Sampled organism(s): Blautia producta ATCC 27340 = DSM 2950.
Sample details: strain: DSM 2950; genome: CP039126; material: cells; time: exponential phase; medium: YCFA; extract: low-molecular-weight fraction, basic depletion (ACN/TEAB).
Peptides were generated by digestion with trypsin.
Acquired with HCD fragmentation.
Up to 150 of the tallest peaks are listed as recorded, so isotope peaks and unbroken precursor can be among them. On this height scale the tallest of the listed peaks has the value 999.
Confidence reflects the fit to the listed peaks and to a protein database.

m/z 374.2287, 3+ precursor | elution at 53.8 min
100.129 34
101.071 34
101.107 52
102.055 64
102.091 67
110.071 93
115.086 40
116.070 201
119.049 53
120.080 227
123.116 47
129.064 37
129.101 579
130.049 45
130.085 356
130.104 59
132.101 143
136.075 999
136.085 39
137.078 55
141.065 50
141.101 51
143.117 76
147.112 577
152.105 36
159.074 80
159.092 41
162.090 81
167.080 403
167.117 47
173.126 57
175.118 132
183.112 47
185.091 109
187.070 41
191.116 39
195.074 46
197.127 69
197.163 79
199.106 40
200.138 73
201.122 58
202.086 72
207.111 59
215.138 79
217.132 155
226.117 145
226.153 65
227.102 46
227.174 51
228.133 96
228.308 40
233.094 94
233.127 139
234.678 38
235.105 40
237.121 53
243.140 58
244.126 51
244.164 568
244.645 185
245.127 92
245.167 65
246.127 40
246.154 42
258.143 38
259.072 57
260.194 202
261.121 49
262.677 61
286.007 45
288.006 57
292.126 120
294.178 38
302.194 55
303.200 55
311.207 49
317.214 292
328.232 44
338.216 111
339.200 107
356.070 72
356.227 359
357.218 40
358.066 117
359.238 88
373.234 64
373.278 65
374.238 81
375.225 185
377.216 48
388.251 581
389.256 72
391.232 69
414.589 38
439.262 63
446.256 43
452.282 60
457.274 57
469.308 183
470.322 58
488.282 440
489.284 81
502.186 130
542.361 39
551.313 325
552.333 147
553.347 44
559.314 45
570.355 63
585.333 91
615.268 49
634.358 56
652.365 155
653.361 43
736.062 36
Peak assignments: 147.112 y(1) +K, 260.194 y(2) +L, 317.214 y(3) +G, 388.251 y(4) +A, 551.313 y(5) +Y, 652.365 y(6) +T, 243.140 b(2) +KN, 356.227 b(3) +I, 469.308 b(4) +L, 570.355 b(5) +T, 129.101 y(1)-H2O, 130.085 y(1)-NH3, 226.117 b(2)-NH3, 338.216 b(3)-H2O, 339.200 b(3)-NH3, 452.282 b(4)-NH3, 226.153 b(4)-H2O²⁺, 101.107 a(1), 328.232 a(3), 542.361 a(5), 101.071 internal AG-CO, 129.064 internal AG, 197.127 internal LT-H2O, 200.138 internal NI-CO, 207.111 internal YA-CO, 215.138 internal LT, 227.174 internal IL, 228.133 internal NI, 235.105 internal YA, 292.126 internal YAG, 136.075 Y immonium, 130.104 y(1)-H2O+i, 137.078 Y immonium+i, 389.256 y(4)+i
What it could be:
1. KNILTYAGLK (99%)
Theoretical neutral mass: 1119.6652 Da
Precursor error: -0.8 ppm
Organism: Blautia producta
Observed mass: 1119.664 Da
Order taken from the database: K1-N2